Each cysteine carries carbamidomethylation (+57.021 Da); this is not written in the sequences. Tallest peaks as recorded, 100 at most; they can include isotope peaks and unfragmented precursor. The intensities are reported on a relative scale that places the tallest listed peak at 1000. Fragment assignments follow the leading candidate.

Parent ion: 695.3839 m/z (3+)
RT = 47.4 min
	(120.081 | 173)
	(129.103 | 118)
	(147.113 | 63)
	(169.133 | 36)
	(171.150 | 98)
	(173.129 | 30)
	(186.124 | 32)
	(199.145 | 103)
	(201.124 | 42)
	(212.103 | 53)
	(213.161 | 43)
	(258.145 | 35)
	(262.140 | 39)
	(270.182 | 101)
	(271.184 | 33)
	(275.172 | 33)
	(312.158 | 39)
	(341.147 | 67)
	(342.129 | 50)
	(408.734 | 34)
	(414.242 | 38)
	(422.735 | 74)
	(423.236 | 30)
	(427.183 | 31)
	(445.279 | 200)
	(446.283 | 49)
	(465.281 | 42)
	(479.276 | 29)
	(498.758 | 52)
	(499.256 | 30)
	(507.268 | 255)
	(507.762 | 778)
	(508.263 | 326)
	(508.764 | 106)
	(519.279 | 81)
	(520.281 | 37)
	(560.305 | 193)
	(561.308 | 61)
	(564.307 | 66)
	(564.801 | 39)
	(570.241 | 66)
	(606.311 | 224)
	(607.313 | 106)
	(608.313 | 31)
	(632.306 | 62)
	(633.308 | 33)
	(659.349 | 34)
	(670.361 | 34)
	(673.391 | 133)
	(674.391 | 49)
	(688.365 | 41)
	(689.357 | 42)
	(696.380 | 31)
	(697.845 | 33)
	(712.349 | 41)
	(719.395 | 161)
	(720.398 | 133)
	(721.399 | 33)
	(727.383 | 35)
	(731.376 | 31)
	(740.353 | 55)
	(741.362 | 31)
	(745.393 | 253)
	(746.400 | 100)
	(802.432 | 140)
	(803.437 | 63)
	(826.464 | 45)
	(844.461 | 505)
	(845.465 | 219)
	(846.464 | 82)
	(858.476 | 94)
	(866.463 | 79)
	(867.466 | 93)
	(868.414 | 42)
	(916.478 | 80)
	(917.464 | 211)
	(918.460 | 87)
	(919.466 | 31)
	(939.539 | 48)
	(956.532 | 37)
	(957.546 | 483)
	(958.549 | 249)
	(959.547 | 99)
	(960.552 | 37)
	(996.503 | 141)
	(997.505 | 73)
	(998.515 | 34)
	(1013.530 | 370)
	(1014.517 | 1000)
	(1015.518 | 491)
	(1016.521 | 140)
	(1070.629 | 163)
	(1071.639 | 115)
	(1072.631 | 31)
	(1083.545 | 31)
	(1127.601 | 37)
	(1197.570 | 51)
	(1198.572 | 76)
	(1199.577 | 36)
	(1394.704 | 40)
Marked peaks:
147.11: y1 +K
275.17: y2 +Q
445.28: y4 +GL
560.31: y5 +D
673.39: y6 +I
802.43: y7 +E
917.46: y8 +N(+0.98)
1014.52: y9 +P
507.76: y9(2+)
1127.60: y10 +L
564.31: y10(2+)
186.12: b2 +GK
632.31: b6
745.39: b7 +I
844.46: b8 +V
422.74: b8(2+)
957.55: b9 +L
479.28: b9(2+)
1070.63: b10 +L
129.10: y1-H2O
258.15: y2-NH3
996.50: y9-H2O
498.76: y9-H2O(2+)
727.38: b7-H2O
939.54: b9-H2O
173.13: int(LS-CO)
201.12: int(LS)
213.16: int(IV)
342.13: int(PN(+0.98)E)
570.24: int(PN(+0.98)EID)
423.24: b8(2+) 13C
446.28: y4 13C
499.26: y9-H2O(2+) 13C
508.26: y9(2+) 13C
508.76: y9(2+) 13C2
561.31: y5 13C
633.31: b6 13C
674.39: y6 13C
746.40: b7 13C
803.44: y7 13C
845.47: b8 13C
846.46: b8 13C2
918.46: y8 13C
919.47: y8 13C2
958.55: b9 13C
959.55: b9 13C2
960.55: b9 13C3
997.51: y9-H2O 13C
998.52: y9-H2O 13C2
1015.52: y9 13C
1016.52: y9 13C2
1071.64: b10 13C
Sequence: GKDLSMIVLLPN(+0.98)EIDGLQK - 0.95
PTMs: deamidation on N12
Molecular formula: C92H158N22O30S
Mass error: +3.1 ppm
Explained intensity: 69%
Bonds covered: 13 of 18
Neutral mass: 2083.130 Da
Residues the ladder does not order: G1-K2, D3-M6, G16-L17

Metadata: Sample source (organism): Homo sapiens. The enzyme used for digestion was trypsin. Fragmentation was carried out by HCD.